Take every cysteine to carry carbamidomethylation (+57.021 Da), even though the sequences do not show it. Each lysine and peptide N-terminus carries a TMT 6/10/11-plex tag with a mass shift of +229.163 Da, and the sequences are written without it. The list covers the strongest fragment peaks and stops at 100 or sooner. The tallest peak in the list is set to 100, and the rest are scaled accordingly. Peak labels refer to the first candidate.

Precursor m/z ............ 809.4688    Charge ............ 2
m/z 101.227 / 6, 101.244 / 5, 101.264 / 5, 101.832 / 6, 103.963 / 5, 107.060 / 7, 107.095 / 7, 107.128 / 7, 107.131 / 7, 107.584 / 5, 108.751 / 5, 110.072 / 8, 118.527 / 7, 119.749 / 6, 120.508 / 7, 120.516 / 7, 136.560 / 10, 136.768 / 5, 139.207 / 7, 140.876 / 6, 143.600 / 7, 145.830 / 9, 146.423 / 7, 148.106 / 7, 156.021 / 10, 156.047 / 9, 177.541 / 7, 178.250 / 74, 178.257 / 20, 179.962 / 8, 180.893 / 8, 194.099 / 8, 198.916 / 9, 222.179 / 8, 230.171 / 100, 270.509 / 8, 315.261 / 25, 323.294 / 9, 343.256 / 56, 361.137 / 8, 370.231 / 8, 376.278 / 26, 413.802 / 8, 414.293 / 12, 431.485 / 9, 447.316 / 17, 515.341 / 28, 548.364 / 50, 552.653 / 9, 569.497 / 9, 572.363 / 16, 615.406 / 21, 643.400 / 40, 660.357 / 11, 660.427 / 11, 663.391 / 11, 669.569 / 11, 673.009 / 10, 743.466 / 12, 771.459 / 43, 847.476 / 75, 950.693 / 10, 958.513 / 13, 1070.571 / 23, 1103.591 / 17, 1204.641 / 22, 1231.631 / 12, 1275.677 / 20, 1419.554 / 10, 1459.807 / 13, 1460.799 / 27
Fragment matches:
230.171  tag ion
847.476  y6
343.256  b1
548.364  y3
771.459  b6
643.400  b5
515.341  b3
376.278  y1
315.261  a1
1070.571  b9
1204.641  y10
615.406  a5
1275.677  y11
1103.591  y9
447.316  y2
572.363  b4
958.513  y7-NH3
414.293  b2
743.466  a6
663.391  y4
Peptide: LATGAQPSDTAK (0.99)
Modified residues: only the fixed ones; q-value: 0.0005; Protein match: Small ribosomal subunit protein bS16 (rpsP, B8FRL6); Protein positions: 60-71; Species: Desulfitobacterium hafniense; Measured neutral mass: 1616.923 Da; Order taken from the database: P7-S8

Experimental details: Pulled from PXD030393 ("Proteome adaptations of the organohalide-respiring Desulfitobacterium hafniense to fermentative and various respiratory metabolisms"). The biological source of the sample is Desulfitobacterium hafniense DCB-2. The sample: strain: DCB-2; material: cells; extract: OFF-Gel peptide fraction; fraction: 03. Protease used: trypsin. Acquisition details: instrument Orbitrap Fusion Lumos, fragmentation HCD.